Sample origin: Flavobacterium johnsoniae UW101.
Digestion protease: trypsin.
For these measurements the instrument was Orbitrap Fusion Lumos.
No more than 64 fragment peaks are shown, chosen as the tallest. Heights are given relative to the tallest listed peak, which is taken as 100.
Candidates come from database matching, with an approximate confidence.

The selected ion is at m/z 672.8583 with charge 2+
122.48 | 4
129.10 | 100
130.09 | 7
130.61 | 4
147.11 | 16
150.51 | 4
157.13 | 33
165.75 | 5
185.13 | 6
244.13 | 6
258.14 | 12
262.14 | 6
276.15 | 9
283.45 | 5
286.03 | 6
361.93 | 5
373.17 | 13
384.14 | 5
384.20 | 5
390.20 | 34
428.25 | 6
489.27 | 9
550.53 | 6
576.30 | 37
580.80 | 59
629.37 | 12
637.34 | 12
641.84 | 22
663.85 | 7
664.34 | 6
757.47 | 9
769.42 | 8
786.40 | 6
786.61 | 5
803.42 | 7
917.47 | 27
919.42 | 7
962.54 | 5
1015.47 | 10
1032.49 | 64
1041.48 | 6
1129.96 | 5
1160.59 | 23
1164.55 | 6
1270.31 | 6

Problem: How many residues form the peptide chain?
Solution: 12 residues in total.

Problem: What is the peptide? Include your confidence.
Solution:
1. ALKDNNISVNEK (prob. 99%)

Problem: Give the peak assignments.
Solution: y1 = 147.11, y2 = 276.15, y3 = 390.20, y4 = 489.27, y5 = 576.30, y7 = 803.42, y8 = 917.47, y9 = 1032.49, y10 = 1160.59, y10^2+ = 580.80, y11^2+ = 637.34, b2 = 185.13, b4 = 428.25, b7 = 769.42, y1-H2O = 129.10, y1-NH3 = 130.09, y2-H2O = 258.14, y3-NH3 = 373.17, y7-NH3 = 786.40, y9-NH3 = 1015.47, a2 = 157.13, precursor-H2O^2+ = 663.85, precursor-NH3^2+ = 664.34, int. KD = 244.13